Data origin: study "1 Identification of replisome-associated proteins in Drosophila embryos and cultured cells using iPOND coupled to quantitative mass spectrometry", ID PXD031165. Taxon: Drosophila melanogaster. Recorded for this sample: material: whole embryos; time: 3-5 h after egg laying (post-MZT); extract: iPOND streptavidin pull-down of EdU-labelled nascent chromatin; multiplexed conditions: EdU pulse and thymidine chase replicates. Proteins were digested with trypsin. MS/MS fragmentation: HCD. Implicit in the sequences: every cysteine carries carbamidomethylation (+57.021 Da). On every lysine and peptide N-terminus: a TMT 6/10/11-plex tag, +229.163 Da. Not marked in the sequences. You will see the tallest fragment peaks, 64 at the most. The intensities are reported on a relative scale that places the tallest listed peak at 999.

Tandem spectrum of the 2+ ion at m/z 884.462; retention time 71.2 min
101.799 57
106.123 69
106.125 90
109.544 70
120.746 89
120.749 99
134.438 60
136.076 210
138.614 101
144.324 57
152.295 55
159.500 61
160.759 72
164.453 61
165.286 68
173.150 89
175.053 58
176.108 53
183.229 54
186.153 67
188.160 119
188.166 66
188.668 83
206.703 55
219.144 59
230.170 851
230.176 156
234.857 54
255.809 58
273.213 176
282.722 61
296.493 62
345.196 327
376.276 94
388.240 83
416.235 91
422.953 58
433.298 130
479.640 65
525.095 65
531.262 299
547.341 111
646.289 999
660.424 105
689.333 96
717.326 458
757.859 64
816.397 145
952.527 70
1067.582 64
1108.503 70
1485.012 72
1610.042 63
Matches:
#1 DADDAVYELNGK 0.99
PTMs: only the fixed ones
Backbone bonds with an ion: 10 of 11
Order not fixed by the main ion series: Y7-E8
Identified fragments: b4 = 646.29 | cleaved tag = 230.17 | b5 = 717.33 | b1 = 345.20 | b3 = 531.26 | imm. Y = 136.08 | b6 = 816.40 | y2 = 433.30 | y3 = 547.34 | y4 = 660.42 | a5 = 689.33 | y1 = 376.28 | b2 = 416.24 | a2 = 388.24 | b8 = 1108.50 | y6 = 952.53